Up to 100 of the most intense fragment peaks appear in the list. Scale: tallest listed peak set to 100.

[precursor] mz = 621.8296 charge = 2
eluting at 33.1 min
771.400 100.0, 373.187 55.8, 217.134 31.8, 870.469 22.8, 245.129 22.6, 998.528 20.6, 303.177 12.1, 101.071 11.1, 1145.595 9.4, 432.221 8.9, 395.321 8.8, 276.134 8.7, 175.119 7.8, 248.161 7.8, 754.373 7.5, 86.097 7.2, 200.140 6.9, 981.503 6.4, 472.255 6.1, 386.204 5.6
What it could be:
  PFQVPIEEQR, confident
Formula: C56H87N15O17; Precursor error: +3.4 ppm; Bonds covered: 7 of 9; Protein's organism: Homo sapiens; Measured neutral mass: 1241.645 Da; Specificity: one end was not made by the enzyme
Peak identities:
175.119  y1
303.177  y2
432.221  y3
771.400  y6
386.204  y6^2
870.469  y7
998.528  y8
1145.595  y9
245.129  b2
373.187  b3
472.255  b4
754.373  y6-NH3
981.503  y8-NH3
217.134  a2
276.134  internal FQ
86.097  immonium L/I
101.071  immonium Q

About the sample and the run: Sampled organism(s): Homo sapiens. Sample conditions: strain: U2OS; material: cells; genotype: stable HA-RelA expression; treatment: etoposide; dose: 50 µM; time: 30 min; medium: DMEM with 10% FBS; extract: anti-HA RelA immunoprecipitation, TiO2 phosphopeptide enrichment. Protease used: trypsin. Run on Q Exactive HF, fragmented with HCD.